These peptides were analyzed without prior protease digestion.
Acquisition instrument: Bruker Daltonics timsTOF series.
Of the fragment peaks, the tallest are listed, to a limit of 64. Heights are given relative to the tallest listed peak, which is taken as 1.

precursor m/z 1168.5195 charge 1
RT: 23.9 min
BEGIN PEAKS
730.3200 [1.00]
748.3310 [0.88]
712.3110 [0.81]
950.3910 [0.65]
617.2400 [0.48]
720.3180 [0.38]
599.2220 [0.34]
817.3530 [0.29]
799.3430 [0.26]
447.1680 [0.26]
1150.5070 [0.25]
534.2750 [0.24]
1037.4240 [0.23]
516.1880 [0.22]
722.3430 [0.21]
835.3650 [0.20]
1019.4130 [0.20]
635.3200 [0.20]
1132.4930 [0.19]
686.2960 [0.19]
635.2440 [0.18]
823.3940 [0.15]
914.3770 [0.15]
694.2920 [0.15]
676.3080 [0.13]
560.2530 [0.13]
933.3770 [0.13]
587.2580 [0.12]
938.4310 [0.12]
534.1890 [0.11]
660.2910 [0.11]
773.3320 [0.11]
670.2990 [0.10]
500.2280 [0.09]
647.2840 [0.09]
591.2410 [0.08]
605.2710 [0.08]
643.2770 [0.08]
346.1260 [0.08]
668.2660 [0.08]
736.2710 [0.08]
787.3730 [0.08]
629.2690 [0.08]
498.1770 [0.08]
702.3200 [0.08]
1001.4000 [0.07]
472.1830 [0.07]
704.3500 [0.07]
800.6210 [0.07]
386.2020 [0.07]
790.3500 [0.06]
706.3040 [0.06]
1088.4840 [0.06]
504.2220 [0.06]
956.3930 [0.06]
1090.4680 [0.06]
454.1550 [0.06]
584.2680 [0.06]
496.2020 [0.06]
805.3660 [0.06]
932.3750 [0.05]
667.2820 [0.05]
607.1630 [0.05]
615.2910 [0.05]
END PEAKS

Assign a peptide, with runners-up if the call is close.
TEDTSTLSDSL, 99%

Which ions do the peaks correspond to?
m/z 346.13: b3
m/z 447.17: b4
m/z 516.19: b5-H2O
m/z 534.19: b5
m/z 534.28: y5
m/z 617.24: b6-H2O
m/z 635.24: b6
m/z 635.32: y6
m/z 704.35: y7-H2O
m/z 722.34: y7
m/z 730.32: b7-H2O
m/z 748.33: b7
m/z 817.35: b8-H2O
m/z 823.39: y8
m/z 835.37: b8
m/z 932.38: b9-H2O
m/z 938.43: y9
m/z 950.39: b9
m/z 1019.41: b10-H2O
m/z 1037.42: b10
m/z 1150.51: p-H2O

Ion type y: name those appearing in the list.
y5, y6, y7, y8 and y9.